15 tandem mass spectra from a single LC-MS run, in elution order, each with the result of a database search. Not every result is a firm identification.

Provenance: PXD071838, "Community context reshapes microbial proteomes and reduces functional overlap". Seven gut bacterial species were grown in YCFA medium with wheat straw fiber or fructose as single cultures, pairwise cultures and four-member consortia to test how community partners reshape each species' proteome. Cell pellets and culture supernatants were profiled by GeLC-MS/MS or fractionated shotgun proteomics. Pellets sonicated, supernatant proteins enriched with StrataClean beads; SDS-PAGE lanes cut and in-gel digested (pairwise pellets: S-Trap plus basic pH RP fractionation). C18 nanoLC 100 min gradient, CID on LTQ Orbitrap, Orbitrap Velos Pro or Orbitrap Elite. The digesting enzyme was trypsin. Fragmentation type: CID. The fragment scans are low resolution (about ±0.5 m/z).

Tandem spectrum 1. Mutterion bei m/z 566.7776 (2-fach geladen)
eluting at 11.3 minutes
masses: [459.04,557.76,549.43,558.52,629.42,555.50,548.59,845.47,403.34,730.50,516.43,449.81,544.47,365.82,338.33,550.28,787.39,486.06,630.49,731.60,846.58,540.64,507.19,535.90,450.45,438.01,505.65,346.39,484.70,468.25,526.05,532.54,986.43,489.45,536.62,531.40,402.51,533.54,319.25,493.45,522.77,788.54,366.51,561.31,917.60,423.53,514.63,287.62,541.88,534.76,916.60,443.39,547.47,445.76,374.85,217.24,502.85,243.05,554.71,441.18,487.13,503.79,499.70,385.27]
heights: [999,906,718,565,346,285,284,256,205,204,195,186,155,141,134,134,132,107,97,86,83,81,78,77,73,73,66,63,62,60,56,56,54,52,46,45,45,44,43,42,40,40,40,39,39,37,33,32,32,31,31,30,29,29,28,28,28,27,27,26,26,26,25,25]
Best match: TN[+0.9840]ADTPADAKK - high, 98%
Modifications: deamidation on N2; Chemical formula: C46H77N13O20; Backbone bonds with an ion: 7 of 10
Labelled peaks: [(346.39, "y3"), (629.42, "y6"), (730.50, "y7"), (365.82, "y7²⁺"), (845.47, "y8"), (916.60, "y9"), (459.04, "y9²⁺"), (516.43, "y10²⁺"), (217.24, "b2"), (403.34, "b4"), (787.39, "b8"), (986.43, "b10"), (443.39, "y4-H2O"), (449.81, "y9-H2O²⁺"), (385.27, "b4-H2O"), (557.76, "parent-H2O²⁺"), (630.49, "y6 iso1"), (731.60, "y7 iso1"), (788.54, "b8 iso1"), (846.58, "y8 iso1")]

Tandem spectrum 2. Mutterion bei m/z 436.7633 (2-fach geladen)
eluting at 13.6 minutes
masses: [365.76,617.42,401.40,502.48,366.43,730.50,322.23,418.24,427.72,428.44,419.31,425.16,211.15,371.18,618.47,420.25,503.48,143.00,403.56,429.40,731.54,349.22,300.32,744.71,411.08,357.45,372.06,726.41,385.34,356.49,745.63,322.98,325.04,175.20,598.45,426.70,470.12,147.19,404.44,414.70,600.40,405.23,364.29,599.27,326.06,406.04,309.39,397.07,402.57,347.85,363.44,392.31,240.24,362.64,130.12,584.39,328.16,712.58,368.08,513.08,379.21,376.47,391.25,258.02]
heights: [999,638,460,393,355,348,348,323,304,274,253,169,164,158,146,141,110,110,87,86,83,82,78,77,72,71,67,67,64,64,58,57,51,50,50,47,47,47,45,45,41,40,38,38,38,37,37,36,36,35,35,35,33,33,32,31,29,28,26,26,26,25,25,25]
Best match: AALN[+0.9840]VQKK - low, 50% / AAIN[+0.9840]VQKK - low, 50%
These differ only by I and L, which have the same mass.
Labelled peaks (top candidate): [(147.19, "y1"), (403.56, "y3"), (502.48, "y4"), (617.42, "y5"), (730.50, "y6"), (365.76, "y6²⁺"), (401.40, "y7²⁺"), (143.00, "b2"), (371.18, "b4"), (598.45, "b6"), (726.41, "b7"), (130.12, "y1-NH3"), (385.34, "y3-H2O"), (600.40, "y5-NH3"), (427.72, "parent-H2O²⁺"), (503.48, "y4 iso1"), (618.47, "y5 iso1"), (731.54, "y6 iso1")]

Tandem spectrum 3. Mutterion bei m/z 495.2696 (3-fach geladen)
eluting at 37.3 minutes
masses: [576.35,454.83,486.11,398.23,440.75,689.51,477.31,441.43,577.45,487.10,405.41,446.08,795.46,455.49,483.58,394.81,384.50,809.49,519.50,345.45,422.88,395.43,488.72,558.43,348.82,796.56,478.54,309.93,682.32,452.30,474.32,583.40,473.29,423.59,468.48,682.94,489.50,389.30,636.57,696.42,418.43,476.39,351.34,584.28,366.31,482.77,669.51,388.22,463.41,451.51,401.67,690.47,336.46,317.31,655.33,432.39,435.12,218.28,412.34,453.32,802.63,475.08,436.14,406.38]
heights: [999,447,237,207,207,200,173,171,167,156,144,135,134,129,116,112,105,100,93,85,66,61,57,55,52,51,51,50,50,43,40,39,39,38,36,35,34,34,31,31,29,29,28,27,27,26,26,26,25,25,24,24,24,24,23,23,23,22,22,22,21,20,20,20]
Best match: LVHQGM[+15.9949]ILGSN[+0.9840]GIK - high, 98%
Modifications: oxidation on M6 and deamidation on N11; Chemical formula: C64H110N18O20S; Backbone bonds with an ion: 6 of 13; Protein's organism: Butyrivibrio fibrisolvens
Labelled peaks: [(317.31, "y3"), (432.39, "y4"), (519.50, "y5"), (576.35, "y6"), (689.51, "y7"), (345.45, "y7²⁺"), (802.63, "y8"), (682.32, "b6"), (795.46, "b7"), (398.23, "b7²⁺"), (454.83, "b8²⁺"), (483.58, "b9²⁺"), (446.08, "b8-H2O²⁺"), (577.45, "y6 iso1"), (690.47, "y7 iso1"), (796.56, "b7 iso1")]

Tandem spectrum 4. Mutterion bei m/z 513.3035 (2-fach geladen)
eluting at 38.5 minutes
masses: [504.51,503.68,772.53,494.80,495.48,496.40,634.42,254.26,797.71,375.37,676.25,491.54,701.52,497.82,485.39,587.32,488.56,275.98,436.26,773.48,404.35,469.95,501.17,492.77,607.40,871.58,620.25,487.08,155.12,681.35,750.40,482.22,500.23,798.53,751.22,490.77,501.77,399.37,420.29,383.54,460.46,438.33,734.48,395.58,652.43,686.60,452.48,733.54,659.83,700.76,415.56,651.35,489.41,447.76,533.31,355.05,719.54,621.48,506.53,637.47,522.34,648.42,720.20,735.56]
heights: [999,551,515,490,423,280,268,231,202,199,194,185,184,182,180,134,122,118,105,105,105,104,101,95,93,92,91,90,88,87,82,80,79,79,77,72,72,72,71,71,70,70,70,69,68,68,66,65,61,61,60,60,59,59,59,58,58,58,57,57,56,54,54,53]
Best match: GPVANVLVQ[+0.9840]K - high, 98%
Modifications: deamidation on Q9; Chemical formula: C46H80N12O14; Backbone bonds with an ion: 7 of 9; Protein's organism: Butyrivibrio fibrisolvens
Labelled peaks: [(375.37, "y3"), (488.56, "y4"), (587.32, "y5"), (701.52, "y6"), (772.53, "y7"), (871.58, "y8"), (436.26, "y8²⁺"), (155.12, "b2"), (254.26, "b3"), (651.35, "b7"), (750.40, "b8"), (634.42, "b7-NH3"), (733.54, "b8-NH3"), (504.51, "parent-H2O²⁺"), (773.48, "y7 iso1")]

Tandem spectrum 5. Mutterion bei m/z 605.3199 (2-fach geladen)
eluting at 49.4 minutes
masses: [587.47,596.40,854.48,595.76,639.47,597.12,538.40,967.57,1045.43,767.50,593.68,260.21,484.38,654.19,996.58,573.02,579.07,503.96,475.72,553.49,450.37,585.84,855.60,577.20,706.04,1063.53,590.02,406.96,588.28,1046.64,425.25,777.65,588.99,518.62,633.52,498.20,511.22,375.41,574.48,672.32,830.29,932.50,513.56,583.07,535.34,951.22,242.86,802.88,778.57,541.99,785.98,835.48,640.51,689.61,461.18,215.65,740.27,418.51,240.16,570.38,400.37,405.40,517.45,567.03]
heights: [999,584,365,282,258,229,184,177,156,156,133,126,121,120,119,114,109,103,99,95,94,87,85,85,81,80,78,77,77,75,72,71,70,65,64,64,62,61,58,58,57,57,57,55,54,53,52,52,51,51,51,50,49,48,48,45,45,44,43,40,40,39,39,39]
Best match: Q[+0.9840]LLSQTYDIK - high, 99%
Modifications: deamidation on Q1; Chemical formula: C54H88N12O19; Backbone bonds with an ion: 8 of 9; Protein's organism: Butyrivibrio fibrisolvens
Labelled peaks: [(260.21, "y2"), (538.40, "y4"), (639.47, "y5"), (767.50, "y6"), (854.48, "y7"), (967.57, "y8"), (484.38, "y8²⁺"), (672.32, "b6"), (835.48, "b7"), (1063.53, "b9"), (425.25, "b4-H2O"), (932.50, "b8-H2O"), (596.40, "parent-H2O²⁺"), (640.51, "y5 iso1"), (855.60, "y7 iso1")]

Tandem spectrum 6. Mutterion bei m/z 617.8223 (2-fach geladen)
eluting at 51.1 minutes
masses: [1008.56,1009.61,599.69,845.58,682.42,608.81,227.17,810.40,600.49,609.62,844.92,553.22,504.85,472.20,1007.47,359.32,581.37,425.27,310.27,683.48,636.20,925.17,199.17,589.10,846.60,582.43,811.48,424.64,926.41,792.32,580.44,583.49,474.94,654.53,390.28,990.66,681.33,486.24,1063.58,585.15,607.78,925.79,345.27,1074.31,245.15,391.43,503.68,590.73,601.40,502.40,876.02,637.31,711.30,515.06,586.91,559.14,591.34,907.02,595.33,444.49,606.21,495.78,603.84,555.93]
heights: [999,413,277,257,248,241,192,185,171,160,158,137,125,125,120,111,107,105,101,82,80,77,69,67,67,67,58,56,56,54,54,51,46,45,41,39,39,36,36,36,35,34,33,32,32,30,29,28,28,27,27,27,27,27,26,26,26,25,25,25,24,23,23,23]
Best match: ILYYTGVN[+0.9840]YK - high, 99%
Modifications: deamidation on N8; Chemical formula: C60H87N11O17; Backbone bonds with an ion: 7 of 9
Labelled peaks: [(310.27, "y2"), (425.27, "y3"), (581.37, "y5"), (682.42, "y6"), (845.58, "y7"), (1008.56, "y8"), (504.85, "y8²⁺"), (227.17, "b2"), (390.28, "b3"), (553.22, "b4"), (654.53, "b5"), (711.30, "b6"), (810.40, "b7"), (990.66, "y8-H2O"), (199.17, "a2"), (608.81, "parent-H2O²⁺"), (683.48, "y6 iso1"), (811.48, "b7 iso1"), (846.60, "y7 iso1"), (1009.61, "y8 iso1")]

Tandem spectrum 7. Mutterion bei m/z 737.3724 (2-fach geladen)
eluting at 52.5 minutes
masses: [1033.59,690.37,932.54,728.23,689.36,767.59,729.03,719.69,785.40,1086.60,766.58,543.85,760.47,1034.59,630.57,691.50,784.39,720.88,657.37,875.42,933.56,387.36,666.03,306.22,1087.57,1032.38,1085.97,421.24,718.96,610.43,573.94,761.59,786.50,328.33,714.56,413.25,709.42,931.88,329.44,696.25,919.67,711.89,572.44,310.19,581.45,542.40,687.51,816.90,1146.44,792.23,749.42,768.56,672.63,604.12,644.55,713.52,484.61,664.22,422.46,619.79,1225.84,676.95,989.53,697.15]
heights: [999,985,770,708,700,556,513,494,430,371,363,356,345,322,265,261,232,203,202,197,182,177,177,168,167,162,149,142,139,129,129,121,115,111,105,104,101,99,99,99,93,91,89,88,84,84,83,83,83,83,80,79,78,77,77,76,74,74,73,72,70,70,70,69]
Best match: LTLITGN[+0.9840]APGNDMR - medium, 75% / LTLITGNAPGN[+0.9840]DMR - very low, 20%
Localization is not certain.
Labelled peaks (top candidate): [(306.22, "y2"), (421.24, "y3"), (689.36, "y6"), (760.47, "y7"), (875.42, "y8"), (932.54, "y9"), (1033.59, "y10"), (1146.44, "y11"), (573.94, "y11²⁺"), (630.57, "y12²⁺"), (328.33, "b3"), (542.40, "b5"), (714.56, "b7"), (785.40, "b8"), (310.19, "b3-H2O"), (581.45, "b6-H2O"), (413.25, "a4"), (728.23, "parent-H2O²⁺"), (761.59, "y7 iso1"), (786.50, "b8 iso1"), (933.56, "y9 iso1"), (1034.59, "y10 iso1")]

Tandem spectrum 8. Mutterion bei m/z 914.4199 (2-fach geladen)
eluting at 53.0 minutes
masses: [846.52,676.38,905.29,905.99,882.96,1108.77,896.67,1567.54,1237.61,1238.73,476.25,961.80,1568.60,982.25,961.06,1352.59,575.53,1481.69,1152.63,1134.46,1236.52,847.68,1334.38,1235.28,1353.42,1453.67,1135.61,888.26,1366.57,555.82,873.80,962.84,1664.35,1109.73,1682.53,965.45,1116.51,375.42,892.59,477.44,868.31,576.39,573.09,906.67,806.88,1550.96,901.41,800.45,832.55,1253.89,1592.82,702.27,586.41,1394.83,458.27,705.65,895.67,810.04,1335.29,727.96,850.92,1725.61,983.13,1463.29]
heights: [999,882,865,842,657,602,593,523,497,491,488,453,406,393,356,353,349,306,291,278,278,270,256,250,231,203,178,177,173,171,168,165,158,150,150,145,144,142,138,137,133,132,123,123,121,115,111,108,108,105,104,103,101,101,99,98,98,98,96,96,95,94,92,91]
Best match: LM[+15.9949]NSEEFN[+0.9840]GLTVEEAK - high, 99%
Modifications: oxidation on M2 and deamidation on N8; Chemical formula: C77H122N18O31S; Backbone bonds with an ion: 11 of 15; Protein's organism: Butyrivibrio fibrisolvens
Labelled peaks: [(476.25, "y4"), (575.53, "y5"), (676.38, "y6"), (846.52, "y8"), (961.80, "y9"), (1108.77, "y10"), (1237.61, "y11"), (1366.57, "y12"), (1453.67, "y13"), (1567.54, "y14"), (375.42, "b3"), (982.25, "b8"), (1152.63, "b10"), (1352.59, "b12"), (1481.69, "b13"), (458.27, "y4-H2O"), (573.09, "b5-H2O"), (702.27, "b6-H2O"), (965.45, "b8-NH3"), (1134.46, "b10-H2O"), (1236.52, "b11-NH3"), (1592.82, "b14-H2O"), (905.29, "parent-H2O²⁺"), (477.44, "y4 iso1"), (576.39, "y5 iso1"), (847.68, "y8 iso1"), (962.84, "y9 iso1"), (983.13, "b8 iso1"), (1109.73, "y10 iso1"), (1135.61, "b10-H2O iso1"), (1353.42, "b12 iso1"), (1568.60, "y14 iso1")]

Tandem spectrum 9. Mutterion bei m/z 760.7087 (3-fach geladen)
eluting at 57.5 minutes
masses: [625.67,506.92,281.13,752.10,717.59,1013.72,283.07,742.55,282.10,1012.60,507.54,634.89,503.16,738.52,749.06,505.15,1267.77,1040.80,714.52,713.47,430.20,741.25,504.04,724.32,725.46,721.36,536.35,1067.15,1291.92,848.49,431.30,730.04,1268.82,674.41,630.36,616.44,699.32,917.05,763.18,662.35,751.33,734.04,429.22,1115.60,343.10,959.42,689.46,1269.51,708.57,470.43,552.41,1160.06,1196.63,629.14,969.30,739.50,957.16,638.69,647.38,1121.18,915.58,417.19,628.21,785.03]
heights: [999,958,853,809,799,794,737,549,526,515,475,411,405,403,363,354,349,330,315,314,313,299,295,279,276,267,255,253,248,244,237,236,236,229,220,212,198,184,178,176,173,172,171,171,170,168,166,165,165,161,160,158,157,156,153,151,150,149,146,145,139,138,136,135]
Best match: AEYKN[+0.9840]QLGTDFPSDPVEQLK - low, 50% / AEYKNQ[+0.9840]LGTDFPSDPVEQLK - very low, 35%
Localization is not certain.
Labelled peaks (top candidate): [(616.44, "y5"), (713.47, "y6"), (915.58, "y8"), (1012.60, "y9"), (506.92, "y9²⁺"), (959.42, "y17²⁺"), (1040.80, "y18²⁺"), (848.49, "b7"), (634.89, "b11²⁺"), (552.41, "b10-H2O²⁺"), (674.41, "b12-H2O²⁺")]

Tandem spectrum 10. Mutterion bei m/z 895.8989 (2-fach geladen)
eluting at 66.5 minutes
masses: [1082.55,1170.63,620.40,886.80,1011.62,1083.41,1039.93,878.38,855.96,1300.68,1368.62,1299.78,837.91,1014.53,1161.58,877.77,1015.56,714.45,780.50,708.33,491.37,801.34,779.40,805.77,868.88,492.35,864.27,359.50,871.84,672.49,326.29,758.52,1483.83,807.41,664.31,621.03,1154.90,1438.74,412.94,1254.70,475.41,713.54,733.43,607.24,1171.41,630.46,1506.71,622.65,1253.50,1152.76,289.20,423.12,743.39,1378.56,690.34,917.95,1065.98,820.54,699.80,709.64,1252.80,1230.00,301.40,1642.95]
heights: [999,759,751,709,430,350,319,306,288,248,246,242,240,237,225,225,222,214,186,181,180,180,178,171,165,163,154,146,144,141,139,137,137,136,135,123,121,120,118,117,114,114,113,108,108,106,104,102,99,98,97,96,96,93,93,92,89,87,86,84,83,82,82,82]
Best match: STYADGLADYIESDNR picked at isotope +1 - high, 99%
Modifications: none; Chemical formula: C75H112N20O31; Backbone bonds with an ion: 9 of 15; Protein's organism: Butyrivibrio fibrisolvens
Labelled peaks: [(289.20, "y2"), (491.37, "y4"), (620.40, "y5"), (733.43, "y6"), (1011.62, "y8"), (1082.55, "y9"), (1252.80, "y11"), (1438.74, "y13"), (423.12, "b4"), (708.33, "b7"), (779.40, "b8"), (1170.63, "b11"), (1299.78, "b12"), (690.34, "b7-H2O"), (1152.76, "b11-H2O"), (1368.62, "b13-H2O"), (1483.83, "b14-H2O"), (886.80, "parent-H2O²⁺"), (1083.41, "y9 iso1"), (1300.68, "b12 iso1")]

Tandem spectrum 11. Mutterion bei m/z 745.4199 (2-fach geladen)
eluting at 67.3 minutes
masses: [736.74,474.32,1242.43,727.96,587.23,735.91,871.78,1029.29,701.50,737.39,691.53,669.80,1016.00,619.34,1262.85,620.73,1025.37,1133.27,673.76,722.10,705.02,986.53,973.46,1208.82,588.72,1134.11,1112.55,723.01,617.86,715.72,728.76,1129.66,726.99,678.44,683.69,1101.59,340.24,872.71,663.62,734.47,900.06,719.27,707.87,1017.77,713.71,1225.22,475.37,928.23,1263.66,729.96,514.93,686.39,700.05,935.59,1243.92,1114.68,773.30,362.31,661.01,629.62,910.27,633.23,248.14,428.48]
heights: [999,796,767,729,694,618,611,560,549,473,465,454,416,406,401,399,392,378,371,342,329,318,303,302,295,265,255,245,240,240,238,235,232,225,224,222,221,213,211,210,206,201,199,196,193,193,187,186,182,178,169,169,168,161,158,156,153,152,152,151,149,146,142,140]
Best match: INQ[+0.9840]FDQGVLLITK - medium, 80% / IN[+0.9840]QFDQGVLLITK - very low, 20%
Localization is not certain.
Protein's organism: Butyrivibrio fibrisolvens
Labelled peaks (top candidate): [(248.14, "y2"), (474.32, "y4"), (587.23, "y5"), (686.39, "y6"), (871.78, "y8"), (986.53, "y9"), (1262.85, "y11"), (619.34, "b5"), (1129.66, "b10"), (340.24, "b3-NH3"), (1112.55, "b10-NH3"), (736.74, "parent-H2O²⁺"), (475.37, "y4 iso1"), (872.71, "y8 iso1"), (1263.66, "y11 iso1")]

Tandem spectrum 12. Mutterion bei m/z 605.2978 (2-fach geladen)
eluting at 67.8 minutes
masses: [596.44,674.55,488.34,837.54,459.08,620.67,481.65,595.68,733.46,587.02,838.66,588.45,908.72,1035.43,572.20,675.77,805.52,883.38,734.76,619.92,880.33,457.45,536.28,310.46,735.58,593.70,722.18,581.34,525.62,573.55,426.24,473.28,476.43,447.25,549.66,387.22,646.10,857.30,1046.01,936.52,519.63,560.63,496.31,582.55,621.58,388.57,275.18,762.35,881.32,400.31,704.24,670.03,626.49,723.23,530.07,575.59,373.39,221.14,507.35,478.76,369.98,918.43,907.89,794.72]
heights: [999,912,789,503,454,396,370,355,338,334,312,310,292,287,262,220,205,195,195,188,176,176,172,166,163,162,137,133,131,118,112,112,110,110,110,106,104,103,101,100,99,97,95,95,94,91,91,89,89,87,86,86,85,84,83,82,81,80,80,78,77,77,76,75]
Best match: N[+0.9840]GEAYWTLVR - high, 98%
Modifications: deamidation on N1; Chemical formula: C55H80N14O17; Backbone bonds with an ion: 8 of 9; Protein's organism: Butyrivibrio fibrisolvens
Labelled peaks: [(387.22, "y3"), (488.34, "y4"), (674.55, "y5"), (837.54, "y6"), (908.72, "y7"), (519.63, "y8²⁺"), (373.39, "b4"), (536.28, "b5"), (722.18, "b6"), (936.52, "b8"), (1035.43, "b9"), (704.24, "b6-H2O"), (805.52, "b7-H2O"), (918.43, "b8-H2O"), (596.44, "parent-H2O²⁺"), (723.23, "b6 iso1"), (838.66, "y6 iso1")]

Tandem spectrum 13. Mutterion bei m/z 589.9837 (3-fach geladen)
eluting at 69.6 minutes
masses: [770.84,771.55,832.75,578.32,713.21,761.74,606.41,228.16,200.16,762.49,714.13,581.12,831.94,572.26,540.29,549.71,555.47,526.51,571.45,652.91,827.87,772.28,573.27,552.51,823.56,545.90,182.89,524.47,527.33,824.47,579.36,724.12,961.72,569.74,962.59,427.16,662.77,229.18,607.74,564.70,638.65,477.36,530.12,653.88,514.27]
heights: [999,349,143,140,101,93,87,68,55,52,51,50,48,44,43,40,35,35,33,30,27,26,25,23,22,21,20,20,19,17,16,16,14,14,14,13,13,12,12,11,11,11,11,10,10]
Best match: NLDTLLHPQ[+0.9840]FDAAALK - medium, 75%
Labelled peaks: [(549.71, "y10²⁺"), (606.41, "y11²⁺"), (713.21, "y13²⁺"), (770.84, "y14²⁺"), (228.16, "b2"), (571.45, "y6-NH3"), (761.74, "y14-H2O²⁺"), (540.29, "b5-NH3"), (200.16, "a2")]

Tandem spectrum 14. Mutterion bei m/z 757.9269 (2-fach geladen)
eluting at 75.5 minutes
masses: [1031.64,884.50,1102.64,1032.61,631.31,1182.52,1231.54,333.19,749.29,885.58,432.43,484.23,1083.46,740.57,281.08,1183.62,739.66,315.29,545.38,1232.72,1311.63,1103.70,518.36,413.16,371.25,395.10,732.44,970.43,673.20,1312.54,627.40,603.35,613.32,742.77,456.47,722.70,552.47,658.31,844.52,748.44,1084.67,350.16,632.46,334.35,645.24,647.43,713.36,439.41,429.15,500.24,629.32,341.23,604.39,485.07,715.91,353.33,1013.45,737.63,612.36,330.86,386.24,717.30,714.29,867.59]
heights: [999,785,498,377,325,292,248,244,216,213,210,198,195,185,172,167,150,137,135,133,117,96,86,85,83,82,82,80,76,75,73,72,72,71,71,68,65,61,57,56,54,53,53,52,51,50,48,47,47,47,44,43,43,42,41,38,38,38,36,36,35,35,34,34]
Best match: LGIQ[+0.9840]AFEPILVQ[+0.9840]GK - high, 98%
Modifications: deamidation on Q4 and deamidation on Q12; Chemical formula: C71H115N15O21; Backbone bonds with an ion: 9 of 13; Protein's organism: Marvinbryantia formatexigens
Labelled peaks: [(333.19, "y3"), (432.43, "y4"), (545.38, "y5"), (658.31, "y6"), (884.50, "y8"), (1031.64, "y9"), (1102.64, "y10"), (1231.54, "y11"), (413.16, "b4"), (484.23, "b5"), (631.31, "b6"), (970.43, "b9"), (1083.46, "b10"), (1182.52, "b11"), (1311.63, "b12"), (867.59, "y8-NH3"), (1013.45, "y9-H2O"), (395.10, "b4-H2O"), (613.32, "b6-H2O"), (603.35, "a6"), (732.44, "a7"), (485.07, "b5 iso1"), (632.46, "b6 iso1"), (885.58, "y8 iso1"), (1032.61, "y9 iso1"), (1103.70, "y10 iso1"), (1183.62, "b11 iso1"), (1232.72, "y11 iso1"), (1312.54, "b12 iso1")]

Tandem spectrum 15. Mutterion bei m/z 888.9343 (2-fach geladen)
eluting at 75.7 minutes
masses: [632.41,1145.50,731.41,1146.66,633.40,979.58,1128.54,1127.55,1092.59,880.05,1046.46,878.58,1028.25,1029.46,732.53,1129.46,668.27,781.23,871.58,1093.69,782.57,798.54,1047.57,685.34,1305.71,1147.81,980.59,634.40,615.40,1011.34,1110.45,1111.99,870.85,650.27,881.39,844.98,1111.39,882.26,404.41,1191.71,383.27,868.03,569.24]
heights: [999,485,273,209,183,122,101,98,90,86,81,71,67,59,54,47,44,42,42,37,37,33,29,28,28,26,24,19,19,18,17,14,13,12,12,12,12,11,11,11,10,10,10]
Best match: N[+0.9840]GVEANVLTFVPMNDR - medium, 75% / NGVEAN[+0.9840]VLTFVPMNDR - very low, 5%
Localization is not certain.
Labelled peaks (top candidate): [(632.41, "y5"), (731.41, "y6"), (878.58, "y7"), (979.58, "y8"), (1092.59, "y9"), (1305.71, "y11"), (685.34, "b7"), (798.54, "b8"), (1046.46, "b10"), (1145.50, "b11"), (668.27, "b7-NH3"), (781.23, "b8-NH3"), (1127.55, "b11-H2O"), (1128.54, "b11-NH3"), (871.58, "a9"), (880.05, "parent-H2O²⁺"), (633.40, "y5 iso1"), (732.53, "y6 iso1"), (980.59, "y8 iso1"), (1047.57, "b10 iso1"), (1093.69, "y9 iso1"), (1129.46, "b11-NH3 iso1"), (1146.66, "b11 iso1")]